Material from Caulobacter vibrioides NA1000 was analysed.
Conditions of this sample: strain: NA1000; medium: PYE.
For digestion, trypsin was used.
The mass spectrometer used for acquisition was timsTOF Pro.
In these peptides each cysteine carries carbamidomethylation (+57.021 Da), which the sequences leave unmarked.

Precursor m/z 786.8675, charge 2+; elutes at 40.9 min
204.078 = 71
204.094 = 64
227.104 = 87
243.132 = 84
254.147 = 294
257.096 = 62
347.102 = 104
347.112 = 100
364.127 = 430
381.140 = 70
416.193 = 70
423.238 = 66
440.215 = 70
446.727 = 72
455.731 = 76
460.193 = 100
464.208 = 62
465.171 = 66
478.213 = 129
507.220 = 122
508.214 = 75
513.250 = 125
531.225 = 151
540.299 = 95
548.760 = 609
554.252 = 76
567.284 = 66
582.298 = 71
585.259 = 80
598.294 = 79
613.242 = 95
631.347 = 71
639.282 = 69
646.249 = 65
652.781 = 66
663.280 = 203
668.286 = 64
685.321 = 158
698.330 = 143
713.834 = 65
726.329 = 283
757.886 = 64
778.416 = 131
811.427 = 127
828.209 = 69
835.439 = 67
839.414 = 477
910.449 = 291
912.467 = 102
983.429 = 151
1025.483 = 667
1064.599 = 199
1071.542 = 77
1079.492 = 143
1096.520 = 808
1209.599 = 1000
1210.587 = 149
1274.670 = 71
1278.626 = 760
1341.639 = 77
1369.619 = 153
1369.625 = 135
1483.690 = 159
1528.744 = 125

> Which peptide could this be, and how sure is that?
{"IPEQEELADALCAN": "98%"}

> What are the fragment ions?
204.094 is y2 +AN, 364.127 is y3 +C, 663.280 is y6 +DAL, 726.329 is b6, 839.414 is b7 +L, 910.449 is b8 +A, 1025.483 is b9 +D, 1096.520 is b10 +A, 1209.599 is b11 +L, 1369.625 is b12 +C, 347.102 is y3-NH3, 460.193 is y4-NH3, 531.225 is y5-NH3, 646.249 is y6-NH3, 1079.492 is b10-NH3, 1341.639 is a12, 227.104 is int PE, 243.132 is int EL, 416.193 is int ALCA, 613.242 is int PEQEE

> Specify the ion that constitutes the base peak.
The ion at m/z 1209.599 is b11, corresponding to the first 11 residues (IPEQEELADAL), charge 1+.

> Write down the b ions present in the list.
b6, b7, b8, b9, b10, b11 and b12.

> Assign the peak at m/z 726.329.
m/z 726.329 is assigned as b6, that is, the first 6 residues (IPEQEE), charge 1+.

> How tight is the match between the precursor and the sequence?
The theoretical value, m/z 786.8641, yields a relative error of +4.3 ppm.